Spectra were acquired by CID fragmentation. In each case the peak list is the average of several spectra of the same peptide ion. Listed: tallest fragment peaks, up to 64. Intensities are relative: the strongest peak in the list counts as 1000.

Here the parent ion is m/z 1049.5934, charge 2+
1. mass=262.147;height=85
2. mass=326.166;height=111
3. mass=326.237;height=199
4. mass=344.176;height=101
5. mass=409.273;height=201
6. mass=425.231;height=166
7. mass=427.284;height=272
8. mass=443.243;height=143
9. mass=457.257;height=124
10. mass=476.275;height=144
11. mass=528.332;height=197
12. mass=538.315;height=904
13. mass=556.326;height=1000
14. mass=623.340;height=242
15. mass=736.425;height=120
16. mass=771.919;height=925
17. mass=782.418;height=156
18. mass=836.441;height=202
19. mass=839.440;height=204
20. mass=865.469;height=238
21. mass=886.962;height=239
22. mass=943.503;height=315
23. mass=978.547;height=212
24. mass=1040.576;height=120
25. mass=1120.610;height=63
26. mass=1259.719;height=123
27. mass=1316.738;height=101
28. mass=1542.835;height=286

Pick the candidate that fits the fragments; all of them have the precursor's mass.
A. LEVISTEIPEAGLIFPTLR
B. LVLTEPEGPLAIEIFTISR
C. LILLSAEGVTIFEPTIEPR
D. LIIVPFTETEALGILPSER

The answer is LVLTEPEGPLAIEIFTISR, option B. Ion matches (b and y): 0 for A, 19 for B, 0 for C and 0 for D.

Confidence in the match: 99%
Ions assigned:
- 262.147: y2 +SR
- 476.275: y4 +TI
- 623.340: y5 +F
- 736.425: y6 +I
- 865.469: y7 +E
- 978.547: y8 +I
- 1259.719: y11 +PLA
- 1316.738: y12 +G
- 1542.835: y14 +PE
- 771.919: y14++
- 836.441: y15++ +E
- 886.962: y16++ +T
- 943.503: y17++ +L
- 326.237: b3 +LVL
- 427.284: b4 +T
- 556.326: b5 +E
- 782.418: b7 +PE
- 839.440: b8 +G
- 1120.610: b11 +PLA
- 409.273: b4-H2O
- 538.315: b5-H2O
- 528.332: a5
- 1040.576: prec-H2O++
- 326.166: internal LTE-H2O
- 344.176: internal LTE
- 443.243: internal VLTE